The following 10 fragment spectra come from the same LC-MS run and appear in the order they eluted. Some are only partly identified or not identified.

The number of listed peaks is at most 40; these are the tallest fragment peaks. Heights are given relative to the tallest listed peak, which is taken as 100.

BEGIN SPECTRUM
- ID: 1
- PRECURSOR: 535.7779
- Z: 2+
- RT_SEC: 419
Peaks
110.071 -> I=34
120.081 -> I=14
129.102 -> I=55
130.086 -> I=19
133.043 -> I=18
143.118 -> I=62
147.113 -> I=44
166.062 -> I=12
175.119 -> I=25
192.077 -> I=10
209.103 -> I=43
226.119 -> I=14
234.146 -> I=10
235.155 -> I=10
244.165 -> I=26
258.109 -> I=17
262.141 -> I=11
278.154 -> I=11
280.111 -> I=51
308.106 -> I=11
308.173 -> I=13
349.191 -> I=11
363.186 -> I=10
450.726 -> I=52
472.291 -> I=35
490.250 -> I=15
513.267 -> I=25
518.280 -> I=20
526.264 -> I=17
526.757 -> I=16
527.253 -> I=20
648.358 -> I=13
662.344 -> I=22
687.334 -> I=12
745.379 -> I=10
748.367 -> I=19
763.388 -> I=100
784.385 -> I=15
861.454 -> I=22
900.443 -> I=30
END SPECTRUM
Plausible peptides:
1. [Carbamidomethyl]-LHDTLATDK 85%
Mods: carbamidomethylation on the N-terminus | Monoisotopic mass: 1069.5404 Da | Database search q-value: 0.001 | Precursor neutral mass: 1069.541 Da
Peak assignments:
m/z 763.388: y7
m/z 143.118: a1
m/z 129.102: y1-18
m/z 450.726: y8(2+)
m/z 147.113: y1
m/z 209.103: y4-17(2+)
m/z 110.071: immonium H
m/z 900.443: y8
m/z 130.086: y1-17
m/z 308.173: b2
m/z 648.358: y6
m/z 262.141: y2
m/z 363.186: y3
m/z 745.379: y7-18

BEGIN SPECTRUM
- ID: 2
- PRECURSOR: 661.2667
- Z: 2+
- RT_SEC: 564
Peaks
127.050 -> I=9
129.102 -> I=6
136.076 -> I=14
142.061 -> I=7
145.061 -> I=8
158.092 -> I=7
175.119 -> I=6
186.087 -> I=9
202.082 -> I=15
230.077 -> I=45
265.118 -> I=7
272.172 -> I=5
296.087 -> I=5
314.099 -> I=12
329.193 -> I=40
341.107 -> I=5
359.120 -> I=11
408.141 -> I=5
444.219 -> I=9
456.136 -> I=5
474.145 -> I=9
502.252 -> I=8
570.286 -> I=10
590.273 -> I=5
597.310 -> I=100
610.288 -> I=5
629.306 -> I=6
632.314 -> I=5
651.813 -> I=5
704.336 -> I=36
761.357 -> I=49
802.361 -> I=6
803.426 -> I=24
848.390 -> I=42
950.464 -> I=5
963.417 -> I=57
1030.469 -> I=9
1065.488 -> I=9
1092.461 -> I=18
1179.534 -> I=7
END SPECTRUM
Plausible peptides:
1. [Carbamidomethyl]-DGEDSGPYDGPR 60%
2. D[Carbamidomethyl]GEDSGPYDGPR 10%
Precursor neutral mass: 1320.519 Da
Peak assignments for the first candidate:
m/z 963.417: y9
m/z 761.357: y7
m/z 230.077: b2
m/z 848.390: y8
m/z 329.193: y3
m/z 704.336: y6
m/z 1092.461: y10
m/z 202.082: a2
m/z 136.076: immonium Y
m/z 359.120: b3
m/z 444.219: y4
m/z 474.145: b4
m/z 145.061: a1
m/z 158.092: y1-17
m/z 175.119: y1
m/z 456.136: b4-18
m/z 272.172: y2
m/z 341.107: b3-18

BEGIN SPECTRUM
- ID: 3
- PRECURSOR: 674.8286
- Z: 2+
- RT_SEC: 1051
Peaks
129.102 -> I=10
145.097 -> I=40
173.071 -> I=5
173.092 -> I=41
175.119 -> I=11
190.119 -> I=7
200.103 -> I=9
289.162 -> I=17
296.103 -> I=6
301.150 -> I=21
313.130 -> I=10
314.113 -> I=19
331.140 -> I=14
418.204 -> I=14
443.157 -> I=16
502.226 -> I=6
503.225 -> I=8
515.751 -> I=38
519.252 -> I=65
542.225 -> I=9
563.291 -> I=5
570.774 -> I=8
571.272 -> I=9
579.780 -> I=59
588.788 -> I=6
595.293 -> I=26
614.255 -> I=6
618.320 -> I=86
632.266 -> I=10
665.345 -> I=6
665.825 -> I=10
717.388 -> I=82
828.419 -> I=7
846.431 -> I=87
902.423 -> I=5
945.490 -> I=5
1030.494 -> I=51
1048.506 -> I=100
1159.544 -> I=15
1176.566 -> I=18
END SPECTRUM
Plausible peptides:
1. TAQW[Oxidation]EVVTENR 90%
Mods: oxidation on W4 | Monoisotopic mass: 1347.6419 Da | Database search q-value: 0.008 | Precursor neutral mass: 1347.643 Da
Peak assignments:
m/z 1048.506: y8
m/z 846.431: y7
m/z 618.320: y5
m/z 717.388: y6
m/z 519.252: y4
m/z 579.780: y9-18(2+)
m/z 1030.494: y8-18
m/z 173.092: b2
m/z 145.097: a2
m/z 515.751: y8-18(2+)
m/z 301.150: b3
m/z 1176.566: y9
m/z 289.162: y2
m/z 1159.544: y9-17
m/z 418.204: y3
m/z 331.140: internal QW[Oxidation]
m/z 175.119: y1
m/z 632.266: b5
m/z 665.825: parent-18(2+)
m/z 200.103: internal AQ
m/z 503.225: b4
m/z 828.419: y7-18
m/z 614.255: b5-18
m/z 588.788: y9(2+)
m/z 502.226: y4-17

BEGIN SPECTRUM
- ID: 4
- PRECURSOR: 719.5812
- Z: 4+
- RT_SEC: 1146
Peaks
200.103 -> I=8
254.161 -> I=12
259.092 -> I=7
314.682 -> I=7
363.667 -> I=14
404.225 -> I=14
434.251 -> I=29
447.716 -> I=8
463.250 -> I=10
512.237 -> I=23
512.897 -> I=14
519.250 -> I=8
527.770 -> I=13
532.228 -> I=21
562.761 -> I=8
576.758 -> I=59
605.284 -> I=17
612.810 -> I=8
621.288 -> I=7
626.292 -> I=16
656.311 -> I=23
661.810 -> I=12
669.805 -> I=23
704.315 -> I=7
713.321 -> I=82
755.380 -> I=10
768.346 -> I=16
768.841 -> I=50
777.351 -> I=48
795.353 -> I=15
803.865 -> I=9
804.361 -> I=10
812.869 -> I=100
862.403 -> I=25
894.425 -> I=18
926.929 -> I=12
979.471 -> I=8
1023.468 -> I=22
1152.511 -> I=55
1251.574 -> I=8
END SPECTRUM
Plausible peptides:
1. RPPT[Phospho]PPPAEEVAQSETESHVHDSAAR 98%
Mods: phosphorylation on T4 | Monoisotopic mass: 2874.2934 Da | Precursor neutral mass: 2874.296 Da
Peak assignments:
m/z 812.869: y15(2+)
m/z 713.321: y13(2+)
m/z 576.758: b10(2+)
m/z 1152.511: b10
m/z 768.841: y14-17(2+)
m/z 777.351: y14(2+)
m/z 434.251: b4-98
m/z 862.403: y16(2+)
m/z 669.805: y12(2+)
m/z 656.311: y6
m/z 512.237: b9(2+)
m/z 1023.468: b9
m/z 532.228: b4
m/z 894.425: b8
m/z 605.284: y11(2+)
m/z 626.292: b11(2+)
m/z 768.346: y14-18(2+)
m/z 404.225: y4
m/z 363.667: b6(2+)
m/z 527.770: b10-98(2+)
m/z 926.929: y17(2+)
m/z 661.810: b12(2+)
m/z 254.161: b2
m/z 804.361: y15-17(2+)
m/z 755.380: y7
m/z 463.250: b9-98(2+)
m/z 803.865: y15-18(2+)
m/z 200.103: internal AQ
m/z 447.716: b8(2+)
m/z 979.471: y9
m/z 519.250: y5
m/z 1251.574: b11
m/z 704.315: y13-18(2+)
m/z 621.288: internal PPPAEE
m/z 259.092: internal EE
m/z 314.682: b6-98(2+)

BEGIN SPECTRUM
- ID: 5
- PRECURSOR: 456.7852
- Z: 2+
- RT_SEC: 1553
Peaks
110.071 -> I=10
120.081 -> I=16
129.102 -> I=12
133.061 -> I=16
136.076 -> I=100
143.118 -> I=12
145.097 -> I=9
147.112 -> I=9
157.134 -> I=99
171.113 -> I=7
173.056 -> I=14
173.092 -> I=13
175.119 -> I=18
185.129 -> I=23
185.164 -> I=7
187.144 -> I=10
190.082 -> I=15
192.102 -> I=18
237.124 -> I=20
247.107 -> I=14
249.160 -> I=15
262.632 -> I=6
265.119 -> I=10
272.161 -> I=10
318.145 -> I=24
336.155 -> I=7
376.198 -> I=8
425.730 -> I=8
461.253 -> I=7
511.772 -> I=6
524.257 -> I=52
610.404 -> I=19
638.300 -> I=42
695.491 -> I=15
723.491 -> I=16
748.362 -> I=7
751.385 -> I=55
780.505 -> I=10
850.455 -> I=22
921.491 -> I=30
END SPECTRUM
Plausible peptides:
1. RVVVVGIGN 50%
Precursor neutral mass: 911.556 Da
Peak assignments:
m/z 610.404: b6
m/z 723.491: b7
m/z 133.061: y1
m/z 695.491: a7
m/z 190.082: y2
m/z 173.056: y2-17
m/z 780.505: b8

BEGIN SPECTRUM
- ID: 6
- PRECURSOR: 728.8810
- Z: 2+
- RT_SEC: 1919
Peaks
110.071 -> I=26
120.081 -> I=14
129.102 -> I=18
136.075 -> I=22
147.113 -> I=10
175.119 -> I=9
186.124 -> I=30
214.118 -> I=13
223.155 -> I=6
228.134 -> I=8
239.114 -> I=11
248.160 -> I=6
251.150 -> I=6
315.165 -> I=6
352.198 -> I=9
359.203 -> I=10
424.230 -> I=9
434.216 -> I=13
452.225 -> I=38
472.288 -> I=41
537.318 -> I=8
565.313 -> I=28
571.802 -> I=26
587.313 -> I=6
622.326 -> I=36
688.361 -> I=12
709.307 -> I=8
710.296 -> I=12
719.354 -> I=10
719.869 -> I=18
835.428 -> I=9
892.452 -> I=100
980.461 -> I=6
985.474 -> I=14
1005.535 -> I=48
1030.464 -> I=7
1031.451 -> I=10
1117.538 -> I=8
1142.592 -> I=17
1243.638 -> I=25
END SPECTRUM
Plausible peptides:
1. [Carbamidomethyl]-GVTHIGFTDLPSR 75%
Precursor neutral mass: 1455.747 Da
Peak assignments:
m/z 892.452: y8
m/z 1005.535: y9
m/z 472.288: y4
m/z 452.225: b4
m/z 622.326: b6
m/z 186.124: a2
m/z 565.313: b5
m/z 110.071: immonium H
m/z 571.802: y10(2+)
m/z 1243.638: y11
m/z 719.869: parent-18(2+)
m/z 1142.592: y10
m/z 985.474: b9
m/z 120.081: immonium F
m/z 434.216: b4-18
m/z 214.118: b2
m/z 688.361: y6
m/z 239.114: internal TH
m/z 359.203: y3
m/z 835.428: y7
m/z 352.198: internal THI
m/z 175.119: y1
m/z 424.230: a4
m/z 537.318: a5
m/z 251.150: internal HI
m/z 315.165: b3
m/z 587.313: y5
m/z 223.155: internal HI-28

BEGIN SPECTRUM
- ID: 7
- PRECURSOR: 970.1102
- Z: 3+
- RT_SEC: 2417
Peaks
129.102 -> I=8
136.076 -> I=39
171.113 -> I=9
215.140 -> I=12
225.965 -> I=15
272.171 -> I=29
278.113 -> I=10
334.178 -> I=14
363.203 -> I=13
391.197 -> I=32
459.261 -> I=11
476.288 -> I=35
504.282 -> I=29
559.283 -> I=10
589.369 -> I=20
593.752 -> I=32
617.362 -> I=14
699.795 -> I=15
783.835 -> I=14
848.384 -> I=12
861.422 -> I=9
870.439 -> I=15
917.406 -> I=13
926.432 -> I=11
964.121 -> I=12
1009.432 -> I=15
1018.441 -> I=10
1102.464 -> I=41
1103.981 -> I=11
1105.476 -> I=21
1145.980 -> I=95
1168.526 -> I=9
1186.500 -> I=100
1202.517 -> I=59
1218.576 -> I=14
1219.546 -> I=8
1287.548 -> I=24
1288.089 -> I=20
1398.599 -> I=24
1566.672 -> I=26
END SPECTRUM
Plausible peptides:
1. LGYGLLSGEYC[Carbamidomethyl]KPAPDPGDENDASEPR at M+1 99%
Mods: carbamidomethylation on C11 | Monoisotopic mass: 2906.3029 Da | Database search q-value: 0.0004 | Precursor neutral mass: 2907.309 Da (M+1 peak)
Peak assignments:
m/z 1186.500: y11
m/z 1145.980: y21(2+)
m/z 1202.517: y22(2+)
m/z 1102.464: y20(2+)
m/z 136.076: immonium Y
m/z 476.288: a5
m/z 391.197: b4
m/z 593.752: y11(2+)
m/z 272.171: y2
m/z 504.282: b5
m/z 1566.672: y15
m/z 589.369: a6
m/z 699.795: y13(2+)
m/z 1009.432: y18(2+)
m/z 334.178: b3
m/z 783.835: y15(2+)
m/z 617.362: b6
m/z 917.406: y8
m/z 363.203: a4
m/z 278.113: internal GYG
m/z 559.283: y5
m/z 171.113: b2
m/z 861.422: b16(2+)

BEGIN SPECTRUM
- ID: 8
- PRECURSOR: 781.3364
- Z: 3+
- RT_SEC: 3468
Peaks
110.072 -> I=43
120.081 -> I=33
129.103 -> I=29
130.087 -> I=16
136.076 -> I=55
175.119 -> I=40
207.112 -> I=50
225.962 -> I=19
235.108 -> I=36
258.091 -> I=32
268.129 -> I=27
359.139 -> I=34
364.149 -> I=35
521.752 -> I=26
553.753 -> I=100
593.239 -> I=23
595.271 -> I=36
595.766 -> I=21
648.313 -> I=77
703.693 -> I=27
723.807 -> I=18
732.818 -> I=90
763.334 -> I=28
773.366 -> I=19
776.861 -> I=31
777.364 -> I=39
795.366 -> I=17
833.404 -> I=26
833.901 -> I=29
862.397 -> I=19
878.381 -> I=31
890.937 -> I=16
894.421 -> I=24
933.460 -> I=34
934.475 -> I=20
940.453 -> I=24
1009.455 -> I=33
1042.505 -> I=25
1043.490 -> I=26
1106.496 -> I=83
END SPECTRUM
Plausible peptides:
1. GDLGDC[Carbamidomethyl]FIPC[Carbamidomethyl]TPN[Deamidated]GC[Carbamidomethyl]M[Oxidation]ELIR 90%
Mods: carbamidomethylation on C6, carbamidomethylation on C10, deamidation on N13, carbamidomethylation on C15 and oxidation on M16 | Monoisotopic mass: 2340.9847 Da | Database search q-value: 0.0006 | Precursor neutral mass: 2340.987 Da
Peak assignments:
m/z 553.753: y9(2+)
m/z 732.818: y12(2+)
m/z 1106.496: y9
m/z 175.119: y1
m/z 595.271: y10-18(2+)
m/z 359.139: internal PC[Carbamidomethyl]T
m/z 1009.455: y8
m/z 120.081: immonium F
m/z 878.381: b8
m/z 268.129: b3-18
m/z 521.752: y9-64(2+)
m/z 1042.505: y9-64
m/z 894.421: y7
m/z 595.766: y10-17(2+)
m/z 723.807: y12-18(2+)

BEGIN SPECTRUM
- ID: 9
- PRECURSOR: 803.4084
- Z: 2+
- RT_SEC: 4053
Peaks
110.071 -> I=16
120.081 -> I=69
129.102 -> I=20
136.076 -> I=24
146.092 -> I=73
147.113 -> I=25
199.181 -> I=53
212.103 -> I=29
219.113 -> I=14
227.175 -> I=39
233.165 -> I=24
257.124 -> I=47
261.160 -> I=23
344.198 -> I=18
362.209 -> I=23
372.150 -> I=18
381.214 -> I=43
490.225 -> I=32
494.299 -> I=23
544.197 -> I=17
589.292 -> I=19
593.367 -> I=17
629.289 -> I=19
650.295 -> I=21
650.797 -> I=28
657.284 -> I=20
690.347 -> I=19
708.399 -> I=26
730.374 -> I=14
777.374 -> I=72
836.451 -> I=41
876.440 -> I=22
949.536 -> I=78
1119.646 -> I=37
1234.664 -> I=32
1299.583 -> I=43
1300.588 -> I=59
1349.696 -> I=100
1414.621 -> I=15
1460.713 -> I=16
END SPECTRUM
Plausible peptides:
1. [Carbamidomethyl]-AQDDGLLQDVISFK 70%
Precursor neutral mass: 1604.802 Da
Peak assignments:
m/z 1349.696: y12
m/z 949.536: y8
m/z 120.081: immonium F
m/z 199.181: internal LL-28
m/z 257.124: b2
m/z 381.214: y3
m/z 836.451: y7
m/z 227.175: internal LL
m/z 1119.646: y10
m/z 1234.664: y11
m/z 708.399: y6
m/z 147.113: y1
m/z 494.299: y4
m/z 657.284: b6
m/z 129.102: y1-18
m/z 629.289: a6
m/z 372.150: b3
m/z 544.197: b5
m/z 593.367: y5
m/z 1460.713: y13-17
m/z 730.374: y13-18(2+)

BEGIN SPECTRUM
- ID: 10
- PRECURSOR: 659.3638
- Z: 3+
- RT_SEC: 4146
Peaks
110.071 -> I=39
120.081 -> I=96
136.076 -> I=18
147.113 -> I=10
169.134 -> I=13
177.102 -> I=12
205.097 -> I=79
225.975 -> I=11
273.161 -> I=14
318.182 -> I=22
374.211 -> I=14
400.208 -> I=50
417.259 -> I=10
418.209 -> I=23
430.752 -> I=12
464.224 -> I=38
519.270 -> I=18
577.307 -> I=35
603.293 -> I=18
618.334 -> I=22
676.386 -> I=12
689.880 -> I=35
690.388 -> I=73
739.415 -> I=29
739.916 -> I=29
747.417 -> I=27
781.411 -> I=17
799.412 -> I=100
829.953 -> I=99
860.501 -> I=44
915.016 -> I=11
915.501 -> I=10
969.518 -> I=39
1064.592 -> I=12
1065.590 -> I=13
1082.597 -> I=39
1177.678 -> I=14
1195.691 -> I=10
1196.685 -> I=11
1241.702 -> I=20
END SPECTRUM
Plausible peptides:
1. FGLPSAAHILGLPVGQHVY 99%
Mods: none | Monoisotopic mass: 1975.0680 Da | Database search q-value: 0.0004 | Precursor neutral mass: 1975.070 Da
Peak assignments:
m/z 799.412: y7
m/z 829.953: y16(2+)
m/z 120.081: immonium F
m/z 205.097: b2
m/z 400.208: y7(2+)
m/z 969.518: y9
m/z 110.071: immonium H
m/z 1082.597: y10
m/z 464.224: internal PSAAH
m/z 577.307: internal PSAAHI
m/z 418.209: y3
m/z 618.334: internal PVGQHV
m/z 318.182: b3
m/z 136.076: immonium Y
m/z 519.270: internal PVGQH
m/z 603.293: y5
m/z 781.411: b8
m/z 1177.678: b12
m/z 1065.590: y10-17
m/z 1064.592: b11
m/z 177.102: a2
m/z 1196.685: y11 isotope
m/z 915.016: y18(2+)
m/z 1195.691: y11

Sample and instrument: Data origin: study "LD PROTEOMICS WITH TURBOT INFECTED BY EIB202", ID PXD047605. Organism of origin: Scophthalmus maximus. Experimental condition: material: liver lipid droplets; time: 48 hours post-injection; treatment: PBS injection (control). Protein digestion was performed with trypsin. MS/MS on Q Exactive HF, fragmentation by HCD.